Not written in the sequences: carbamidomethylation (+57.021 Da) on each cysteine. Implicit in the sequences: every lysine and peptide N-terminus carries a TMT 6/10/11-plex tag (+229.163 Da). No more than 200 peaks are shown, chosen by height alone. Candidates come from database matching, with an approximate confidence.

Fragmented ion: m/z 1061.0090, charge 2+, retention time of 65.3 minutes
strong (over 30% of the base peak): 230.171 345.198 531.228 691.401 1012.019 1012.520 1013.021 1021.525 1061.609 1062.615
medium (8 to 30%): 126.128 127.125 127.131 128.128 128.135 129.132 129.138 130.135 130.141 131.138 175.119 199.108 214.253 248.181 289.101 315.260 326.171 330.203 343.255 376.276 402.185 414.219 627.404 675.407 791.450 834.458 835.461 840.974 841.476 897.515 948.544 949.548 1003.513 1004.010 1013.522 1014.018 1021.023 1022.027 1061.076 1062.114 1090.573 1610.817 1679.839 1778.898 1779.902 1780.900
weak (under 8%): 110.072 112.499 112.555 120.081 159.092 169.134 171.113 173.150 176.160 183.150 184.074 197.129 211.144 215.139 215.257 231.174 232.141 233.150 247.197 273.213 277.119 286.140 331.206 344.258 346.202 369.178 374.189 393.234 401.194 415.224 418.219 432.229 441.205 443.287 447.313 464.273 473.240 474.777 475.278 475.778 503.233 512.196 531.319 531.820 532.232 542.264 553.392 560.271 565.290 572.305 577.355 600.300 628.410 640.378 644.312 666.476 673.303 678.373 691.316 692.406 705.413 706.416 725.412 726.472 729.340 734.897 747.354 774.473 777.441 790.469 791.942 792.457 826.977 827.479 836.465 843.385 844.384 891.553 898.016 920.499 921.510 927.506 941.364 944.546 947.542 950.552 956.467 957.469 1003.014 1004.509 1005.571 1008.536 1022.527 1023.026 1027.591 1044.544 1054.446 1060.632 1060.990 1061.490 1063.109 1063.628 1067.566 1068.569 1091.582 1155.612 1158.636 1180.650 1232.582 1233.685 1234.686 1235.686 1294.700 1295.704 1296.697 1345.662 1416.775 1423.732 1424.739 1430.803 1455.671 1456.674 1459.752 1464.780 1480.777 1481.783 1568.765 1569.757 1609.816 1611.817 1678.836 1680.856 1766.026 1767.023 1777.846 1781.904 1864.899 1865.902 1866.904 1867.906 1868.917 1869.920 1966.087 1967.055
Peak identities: y1 +R = 175.119, y2 +G = 232.141, y3 +W = 418.219, y4 +F = 565.290, y5 +L = 678.373, y6 +L = 791.450, y7 +E = 920.499, y8 +F = 1067.566, y9 +I = 1180.650, y10 +N = 1294.700, y11 +E = 1423.732, y12 +W = 1609.816, b1 +D = 345.198, b2 +S(ph) = 512.196, b5 +WEN = 941.364, b6 +I = 1054.446, y3-NH3 = 401.194, y13-H3PO4 = 1678.836, b2-H3PO4 = 414.219, b3-H3PO4 = 600.300, b4-H3PO4 = 729.340, b5-H3PO4 = 843.385, b6-H3PO4 = 956.467, b8-H3PO4 = 1232.582, b9-H3PO4 = 1345.662, prec-H3PO4++ = 1012.019, immonium F = 120.081, immonium W = 159.092, intact tag = 230.171, reporter = 126.128, reporter = 127.125, reporter = 127.131, reporter = 128.128, reporter = 128.135, reporter = 129.132, reporter = 129.138, reporter = 130.135, reporter = 130.141, reporter = 131.138, intact tag 13C = 231.174, b1 13C = 346.202, b2-H3PO4 13C = 415.224, y6 13C = 792.457, b5-H3PO4 13C = 844.384, y7 13C = 921.510, b6-H3PO4 13C = 957.469, prec-H3PO4++ 13C = 1012.520, prec-H3PO4++ 13C2 = 1013.021, prec-H3PO4++ 13C3 = 1013.522, y8 13C = 1068.569, y10 13C = 1295.704, y10 13C2 = 1296.697, y11 13C = 1424.739, y12 13C = 1610.817, y12 13C2 = 1611.817, y13-H3PO4 13C = 1679.839, y13-H3PO4 13C2 = 1680.856
Match: DS(ph)WENIFELLFWGR 0.99
Modifications: phosphorylation on S2
Formula: C95[13C]4H139N21[15N]O28P
Calculated mass: 2119.9971 Da
Error: +3.0 ppm
Explained intensity: 40%
Bond coverage: 13 of 13
From protein: Vitronectin (Vtn, P29788)
Residues whose order the peaks leave open: none

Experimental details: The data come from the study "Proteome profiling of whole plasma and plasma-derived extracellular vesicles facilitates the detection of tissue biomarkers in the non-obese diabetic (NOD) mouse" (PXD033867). The sample originates from Mus musculus. Conditions of this sample: strain: NOD; fraction: HiRIEF fraction 02. Digestion enzyme: trypsin. Acquisition details: instrument Q Exactive HF, fragmentation HCD.